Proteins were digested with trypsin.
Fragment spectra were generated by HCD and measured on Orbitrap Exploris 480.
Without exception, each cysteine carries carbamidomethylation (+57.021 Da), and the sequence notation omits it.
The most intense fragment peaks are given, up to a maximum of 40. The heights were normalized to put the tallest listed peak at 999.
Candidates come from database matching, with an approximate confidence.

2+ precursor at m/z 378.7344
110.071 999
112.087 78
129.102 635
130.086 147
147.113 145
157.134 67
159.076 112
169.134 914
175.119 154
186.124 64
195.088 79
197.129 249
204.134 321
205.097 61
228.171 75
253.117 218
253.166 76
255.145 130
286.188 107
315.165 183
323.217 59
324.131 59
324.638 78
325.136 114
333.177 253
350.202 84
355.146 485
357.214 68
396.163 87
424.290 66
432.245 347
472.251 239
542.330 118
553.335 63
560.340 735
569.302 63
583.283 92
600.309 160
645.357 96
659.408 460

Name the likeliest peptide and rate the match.
PVKVEGK (0.99)

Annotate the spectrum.
129.10 y1-H2O, 130.09 y1-NH3, 147.11 y1, 169.13 a2, 186.12 y2-H2O, 197.13 b2, 204.13 y2, 228.17 internal VK, 315.17 y3-H2O, 333.18 y3, 357.21 internal KVE, 424.29 b4, 432.25 y4, 542.33 y5-H2O, 553.34 b5, 560.34 y5, 659.41 y6

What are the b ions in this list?
b2, b4 and b5.

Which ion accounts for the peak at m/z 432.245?
It is y4 at m/z 432.245: the last 4 residues (VEGK), charge 1+.

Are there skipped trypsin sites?
Number missed: 1, directly after K3.

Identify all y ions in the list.
y1, y2, y3, y4, y5 and y6.